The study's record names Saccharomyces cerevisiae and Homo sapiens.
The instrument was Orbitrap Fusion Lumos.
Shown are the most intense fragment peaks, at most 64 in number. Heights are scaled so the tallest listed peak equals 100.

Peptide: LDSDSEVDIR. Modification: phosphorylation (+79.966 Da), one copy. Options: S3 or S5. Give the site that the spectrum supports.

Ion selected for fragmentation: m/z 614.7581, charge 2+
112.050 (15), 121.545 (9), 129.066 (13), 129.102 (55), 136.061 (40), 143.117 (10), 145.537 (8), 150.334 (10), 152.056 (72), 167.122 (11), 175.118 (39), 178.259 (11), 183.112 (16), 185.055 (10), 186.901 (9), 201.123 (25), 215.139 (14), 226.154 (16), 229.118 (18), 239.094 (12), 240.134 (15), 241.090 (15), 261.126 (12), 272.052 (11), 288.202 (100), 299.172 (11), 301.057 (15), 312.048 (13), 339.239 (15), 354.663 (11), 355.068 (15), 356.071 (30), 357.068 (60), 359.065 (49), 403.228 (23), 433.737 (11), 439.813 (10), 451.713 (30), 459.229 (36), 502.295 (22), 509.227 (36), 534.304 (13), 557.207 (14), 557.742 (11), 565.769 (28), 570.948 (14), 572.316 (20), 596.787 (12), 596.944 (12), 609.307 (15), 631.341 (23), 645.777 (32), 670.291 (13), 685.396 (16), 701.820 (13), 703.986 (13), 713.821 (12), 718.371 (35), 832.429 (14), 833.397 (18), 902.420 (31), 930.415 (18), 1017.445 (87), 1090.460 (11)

S3 is the site: LDS[+79.9663]DSEVDIR. A fit to y6 at 718.371 and y7 at 833.397 is obtained with S3 and not with S5.

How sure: 99%
Annotated peaks: 175.118: y1, 288.202: y2, 403.228: y3, 502.295: y4, 631.341: y5, 718.371: y6, 833.397: y7, 229.118: b2, 902.420: y8-H3PO4, 451.713: y8-H3PO4++, 1017.445: y9-H3PO4, 509.227: y9-H3PO4++, 201.123: a2, 565.769: prec-H3PO4++